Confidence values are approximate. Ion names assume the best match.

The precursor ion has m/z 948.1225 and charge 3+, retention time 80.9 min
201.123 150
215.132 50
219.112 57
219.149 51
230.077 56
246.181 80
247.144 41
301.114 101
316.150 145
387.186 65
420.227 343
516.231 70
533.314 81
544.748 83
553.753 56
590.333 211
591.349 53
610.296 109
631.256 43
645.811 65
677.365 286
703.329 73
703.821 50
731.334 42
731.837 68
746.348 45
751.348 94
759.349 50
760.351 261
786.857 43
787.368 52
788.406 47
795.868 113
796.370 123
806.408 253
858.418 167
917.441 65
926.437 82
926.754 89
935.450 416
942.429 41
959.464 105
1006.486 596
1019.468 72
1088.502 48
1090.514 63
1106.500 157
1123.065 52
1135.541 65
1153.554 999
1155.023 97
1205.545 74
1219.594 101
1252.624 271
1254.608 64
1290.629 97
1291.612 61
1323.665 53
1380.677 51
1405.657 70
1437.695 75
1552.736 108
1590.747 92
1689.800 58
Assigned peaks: {"y2": 246.181, "y3": 420.227, "y4": 533.314, "y5": 590.333, "y6": 677.365, "y7": 806.408, "y8": 935.450, "y9": 1006.486, "y10": 1153.554, "y11": 1252.624, "y12": 1323.665, "y13": 1380.677, "y14": 1437.695, "y15": 1552.736, "b2": 201.123, "b3": 316.150, "b4": 387.186, "b5": 516.231, "b6": 631.256, "b7": 759.349, "b8": 858.418, "b9": 959.464, "b10": 1106.500, "b10++": 553.753, "b11": 1219.594, "b11++": 610.296, "b12": 1290.629, "b12++": 645.811, "b13": 1405.657, "b13++": 703.329, "b14++": 731.837, "b15++": 760.351, "b16": 1590.747, "b16++": 795.868, "b17": 1689.800, "y7-H2O": 788.406, "y8-H2O": 917.441, "y10-H2O": 1135.541, "b10-H2O": 1088.502, "b10-H2O++": 544.748, "b15-H2O++": 751.348, "b16-H2O++": 786.857, "internal FA": 219.112, "internal VF-CO": 219.149, "internal DGG": 230.077, "internal VF": 247.144, "internal ADGG": 301.114, "b16++ iso1": 796.370}
Proposed sequence: SLDAEDKVTM(ox)LADGGAVFAEESGLC(pam)VK [highly likely, 90%]
PTMs: oxidation on M10 and propionamide on C25
Elemental formula: C120H196N30O45S2
Monoisotopic mass: 2841.3412 Da
Matched intensity: 87%
Protein match: Peroxyredoxin (PRX5, D8LG20)
Residues: 134-160
Species: Ectocarpus siliculosus

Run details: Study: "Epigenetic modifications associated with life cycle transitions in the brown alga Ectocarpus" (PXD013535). Source species: Ectocarpus siliculosus. Sample details: strain: Ec32; material: histones from isolated nuclei; extract: acid-extracted histones, SDS-PAGE gel band, protease digest. The proteins were cleaved with trypsin. MS/MS on Q Exactive HF-X, fragmentation by HCD.